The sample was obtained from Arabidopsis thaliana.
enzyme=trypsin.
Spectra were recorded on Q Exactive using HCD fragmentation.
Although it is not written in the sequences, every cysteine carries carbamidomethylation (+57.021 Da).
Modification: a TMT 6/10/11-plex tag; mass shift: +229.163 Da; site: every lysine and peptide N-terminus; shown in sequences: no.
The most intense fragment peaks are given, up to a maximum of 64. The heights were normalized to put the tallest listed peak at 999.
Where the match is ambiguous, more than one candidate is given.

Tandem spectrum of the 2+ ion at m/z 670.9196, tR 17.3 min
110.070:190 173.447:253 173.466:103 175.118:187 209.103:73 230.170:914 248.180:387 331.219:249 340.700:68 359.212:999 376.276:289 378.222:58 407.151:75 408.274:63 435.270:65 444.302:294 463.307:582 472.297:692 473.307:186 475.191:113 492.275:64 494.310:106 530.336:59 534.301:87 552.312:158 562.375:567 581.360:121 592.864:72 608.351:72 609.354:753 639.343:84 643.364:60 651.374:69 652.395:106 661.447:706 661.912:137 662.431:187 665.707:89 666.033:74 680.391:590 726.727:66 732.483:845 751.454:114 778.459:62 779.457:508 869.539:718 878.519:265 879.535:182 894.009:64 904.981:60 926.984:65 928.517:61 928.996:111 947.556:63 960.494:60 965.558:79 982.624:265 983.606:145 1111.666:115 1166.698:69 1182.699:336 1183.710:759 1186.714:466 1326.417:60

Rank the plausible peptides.
EIHAVVSK
P(correct): 0.99

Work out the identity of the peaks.
  110.070 Imm-H
  209.103 int. HA
  230.170 whole tag
  331.219 a(1)
  340.700 b(4)^2
  359.212 b(1)
  376.276 y(1)
  435.270 y(6)^2
  444.302 a(2)
  463.307 y(2)
  472.297 b(2)
  562.375 y(3)
  581.360 a(3)
  609.354 b(3)
  652.395 a(4)
  661.447 y(4)
  661.912 prec-H2O^2
  680.391 b(4)
  732.483 y(5)
  779.457 b(5)
  869.539 y(6)
  878.519 b(6)
  947.556 b(7)-H2O
  965.558 b(7)
  982.624 y(7)

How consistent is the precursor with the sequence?
The calculated m/z equals 670.9187; accordingly, the error equals +1.3 ppm.

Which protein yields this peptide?
(thale cress) hypothetical protein (AT9943_LOCUS14298, A0A7G2EWY5), residues 783 to 790; the same sequence is also encoded elsewhere (other genes: 5).